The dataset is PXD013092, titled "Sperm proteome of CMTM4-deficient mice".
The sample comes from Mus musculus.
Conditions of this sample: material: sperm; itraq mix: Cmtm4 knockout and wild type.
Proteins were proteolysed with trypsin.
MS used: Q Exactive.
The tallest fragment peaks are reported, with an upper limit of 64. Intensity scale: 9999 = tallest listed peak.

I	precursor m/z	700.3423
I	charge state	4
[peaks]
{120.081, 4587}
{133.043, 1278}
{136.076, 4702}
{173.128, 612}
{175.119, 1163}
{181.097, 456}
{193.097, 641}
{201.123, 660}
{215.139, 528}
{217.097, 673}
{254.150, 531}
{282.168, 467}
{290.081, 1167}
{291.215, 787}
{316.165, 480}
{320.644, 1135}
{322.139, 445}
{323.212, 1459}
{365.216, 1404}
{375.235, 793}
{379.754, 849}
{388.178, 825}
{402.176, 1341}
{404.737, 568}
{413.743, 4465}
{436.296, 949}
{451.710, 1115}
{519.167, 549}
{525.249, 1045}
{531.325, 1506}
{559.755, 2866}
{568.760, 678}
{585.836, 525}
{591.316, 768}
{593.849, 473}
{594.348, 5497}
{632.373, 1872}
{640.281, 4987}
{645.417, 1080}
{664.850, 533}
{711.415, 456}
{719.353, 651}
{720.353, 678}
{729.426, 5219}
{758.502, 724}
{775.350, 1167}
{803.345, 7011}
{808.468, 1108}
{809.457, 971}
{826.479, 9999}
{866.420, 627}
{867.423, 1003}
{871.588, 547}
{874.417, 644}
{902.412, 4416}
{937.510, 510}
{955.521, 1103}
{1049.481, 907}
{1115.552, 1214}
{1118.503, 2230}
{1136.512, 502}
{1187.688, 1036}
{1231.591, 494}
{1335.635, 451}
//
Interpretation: [+144.1021]-HGGEDYVFSLLTGYC[+57.0215]EPPTGVSLR, confident, 99%
Modified residues: an iTRAQ 4-plex tag on the N-terminus and carbamidomethylation on C15
Monoisotopic mass: 2797.3503 Da
Intensity explained: 78%
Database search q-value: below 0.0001
Protein match: Cytochrome c1, heme protein, mitochondrial (Cyc1, Q9D0M3)
Order taken from the database: G2-E4, L10-T12, G13-Y14, G20-V21, S22-L23
Matched peaks: 175.119 = y1+ | 375.235 = y3+ | 531.325 = y5+ | 632.373 = y6+ | 729.426 = y7+ | 365.216 = y7++ | 826.479 = y8+ | 413.743 = y8++ | 955.521 = y9+ | 1115.552 = y10+ | 1335.635 = y12+ | 282.168 = b1+ | 525.249 = b4+ | 640.281 = b5+ | 320.644 = b5++ | 803.345 = b6+ | 402.176 = b6++ | 902.412 = b7+ | 451.710 = b7++ | 1049.481 = b8+ | 1136.512 = b9+ | 568.760 = b9++ | 711.415 = y7-H2O+ | 808.468 = y8-H2O+ | 809.457 = y8-NH3+ | 404.737 = y8-H2O++ | 937.510 = y9-H2O+ | 1118.503 = b9-H2O+ | 559.755 = b9-H2O++ | 1231.591 = b10-H2O+ | 775.350 = a6+ | 874.417 = a7+ | 173.128 = int. SL-CO | 201.123 = int. SL | 215.139 = int. LT | 290.081 = int. C[+57.0215]E | 322.139 = int. TGY | 120.081 = immonium F | 133.043 = immonium C(cam) | 136.076 = immonium Y